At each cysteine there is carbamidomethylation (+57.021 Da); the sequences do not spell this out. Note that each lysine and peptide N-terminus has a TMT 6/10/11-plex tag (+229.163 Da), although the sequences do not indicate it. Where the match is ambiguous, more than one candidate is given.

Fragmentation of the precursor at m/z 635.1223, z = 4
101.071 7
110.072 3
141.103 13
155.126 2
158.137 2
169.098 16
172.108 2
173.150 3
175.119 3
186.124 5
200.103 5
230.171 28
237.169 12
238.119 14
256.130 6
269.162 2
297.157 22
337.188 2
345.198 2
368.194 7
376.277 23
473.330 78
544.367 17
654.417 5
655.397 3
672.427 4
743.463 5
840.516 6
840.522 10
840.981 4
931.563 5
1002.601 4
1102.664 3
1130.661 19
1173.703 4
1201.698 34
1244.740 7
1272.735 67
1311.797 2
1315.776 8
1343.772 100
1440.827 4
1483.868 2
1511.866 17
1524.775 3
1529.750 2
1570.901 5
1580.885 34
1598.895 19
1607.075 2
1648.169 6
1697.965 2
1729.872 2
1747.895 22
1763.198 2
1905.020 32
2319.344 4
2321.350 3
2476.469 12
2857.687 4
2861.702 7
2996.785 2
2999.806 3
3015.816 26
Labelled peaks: 376.277: y1 | 473.330: y2 | 237.169: y2 2+ | 544.367: y3 | 672.427: y4 | 743.463: y5 | 840.516: y6 | 655.397: y16 3+ | 345.198: b1 | 931.563: b4 | 1002.601: b5 | 1130.661: b6 | 1201.698: b7 | 1272.735: b8 | 1343.772: b9 | 1440.827: b10 | 1511.866: b11 | 1598.895: b12 | 1697.965: b13 | 654.417: y4-H2O | 1580.885: b12-H2O | 1102.664: a6 | 1173.703: a7 | 1244.740: a8 | 1315.776: a9 | 1483.868: a11 | 1570.901: a12 | 141.103: int AP-CO | 169.098: int AP | 172.108: int AQ-CO | 200.103: int AQ | 238.119: int PAS-H2O | 256.130: int PAS | 297.157: int PAQ | 368.194: int PAQA | 101.071: Imm-Q | 230.171: tag ion
ID: DQTKAQAAAPASVPAQAPK
Chance of being right: 0.99
Chemical formula: C103[13C]12H192N27[15N]3O33 | Calculated mass: 2536.4582 Da | Precursor error: +0.8 ppm | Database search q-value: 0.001 | Protein: Large ribosomal subunit protein eL29 (RPL29, P47914) | Taxon: Homo sapiens | Precursor neutral mass: 2536.460 Da | Stretches of unproven order: Q2-T3

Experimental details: The sample is from Homo sapiens. Sample conditions: strain: iPSC line with NKX2-1 GFP and SFTPC tdTomato reporters; material: iPSC-derived alveolar epithelial type 2 cells; genotype: doxycycline-inducible KRAS G12D in AAVS1; extract: whole proteome; tmt mix: doxycycline vs vehicle. Peptides were produced with trypsin as the protease. Note that the instrument was Q Exactive HF-X. Multiply charged fragments may be listed at their singly charged m/z, since the data were charge-deconvoluted.